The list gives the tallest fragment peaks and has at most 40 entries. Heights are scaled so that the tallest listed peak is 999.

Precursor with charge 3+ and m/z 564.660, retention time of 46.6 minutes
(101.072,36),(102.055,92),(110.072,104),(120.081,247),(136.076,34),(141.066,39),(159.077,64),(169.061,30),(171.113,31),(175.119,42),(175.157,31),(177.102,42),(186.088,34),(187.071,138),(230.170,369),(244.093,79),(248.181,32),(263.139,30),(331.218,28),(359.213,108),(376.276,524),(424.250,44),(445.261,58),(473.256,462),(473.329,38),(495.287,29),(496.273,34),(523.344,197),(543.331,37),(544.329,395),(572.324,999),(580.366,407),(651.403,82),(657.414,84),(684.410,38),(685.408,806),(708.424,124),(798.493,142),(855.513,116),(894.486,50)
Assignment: (tmt)-ENVLIGEGAGFK(tmt)
Certainty: 0.99
Mods: a TMT 6/10/11-plex tag on the N-terminus and a TMT 6/10/11-plex tag on K12
Calculated mass: 1690.9660 Da
Observed mass: 1690.958 Da
Residues whose order the peaks leave open: none
Identified fragments: Imm-E (102.055) | Imm-F (120.081) | GE-28 internal (159.077) | GE-18 internal (169.061) | IG internal (171.113) | GAG internal (186.088) | GE internal (187.071) | cleaved tag (230.170) | GEG internal (244.093) | a1 (331.218) | b1 (359.213) | y1 (376.276) | a2 (445.261) | b2 (473.256) | y8-18^2 (495.287) | y2 (523.344) | a3 (544.329) | b3 (572.324) | y3 (580.366) | y4 (651.403) | a4 (657.414) | b4 (685.408) | y5 (708.424) | b5 (798.493) | b6 (855.513) | y7 (894.486)

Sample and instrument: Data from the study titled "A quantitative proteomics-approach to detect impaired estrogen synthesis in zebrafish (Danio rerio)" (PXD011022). The sample was obtained from Danio rerio. Protease: trypsin. These spectra were measured on Q Exactive.